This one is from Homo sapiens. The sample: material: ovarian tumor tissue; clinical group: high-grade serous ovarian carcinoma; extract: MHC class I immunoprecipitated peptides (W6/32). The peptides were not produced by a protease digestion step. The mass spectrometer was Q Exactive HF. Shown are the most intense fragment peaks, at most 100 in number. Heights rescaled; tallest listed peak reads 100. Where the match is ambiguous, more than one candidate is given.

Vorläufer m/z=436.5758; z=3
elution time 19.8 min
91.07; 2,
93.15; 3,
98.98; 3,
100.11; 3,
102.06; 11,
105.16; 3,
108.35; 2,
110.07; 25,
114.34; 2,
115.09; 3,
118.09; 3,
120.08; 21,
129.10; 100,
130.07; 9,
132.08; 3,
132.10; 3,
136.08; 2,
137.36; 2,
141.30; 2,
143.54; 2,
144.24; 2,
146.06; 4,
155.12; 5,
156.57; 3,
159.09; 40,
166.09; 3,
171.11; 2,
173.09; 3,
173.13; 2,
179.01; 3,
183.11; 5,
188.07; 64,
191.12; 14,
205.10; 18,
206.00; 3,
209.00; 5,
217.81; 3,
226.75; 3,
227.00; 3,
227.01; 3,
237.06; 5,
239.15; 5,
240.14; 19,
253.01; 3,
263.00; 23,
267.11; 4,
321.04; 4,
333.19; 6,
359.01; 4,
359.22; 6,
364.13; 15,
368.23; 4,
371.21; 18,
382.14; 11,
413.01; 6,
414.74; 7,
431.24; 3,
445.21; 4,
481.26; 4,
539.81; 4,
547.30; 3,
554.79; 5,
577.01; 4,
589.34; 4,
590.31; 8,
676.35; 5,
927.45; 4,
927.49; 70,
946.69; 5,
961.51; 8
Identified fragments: y1 = 205.10; y2 = 333.19; y4 = 589.34; y5++ = 359.22; y7 = 961.51; y7++ = 481.26; y8++ = 554.79; y9++ = 590.31; y6-H2O++ = 414.74; b2-NH3 = 183.11; b4-NH3 = 445.21; immonium E = 102.06; immonium F = 120.08; immonium W = 159.09
Suggested sequence: KAFDEKKQKW (confident, 99%)
Mods: none
Error: +1.7 ppm
Explained intensity: 22%
Bonds covered: 7 of 9
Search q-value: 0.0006
Protein match: TATA box-binding protein-associated factor RNA polymerase I subunit B (TAF1B, Q53T94)
Location: 409-418
Taxon: Homo sapiens
Order not shown by the fragments: D4-E5, K7-Q8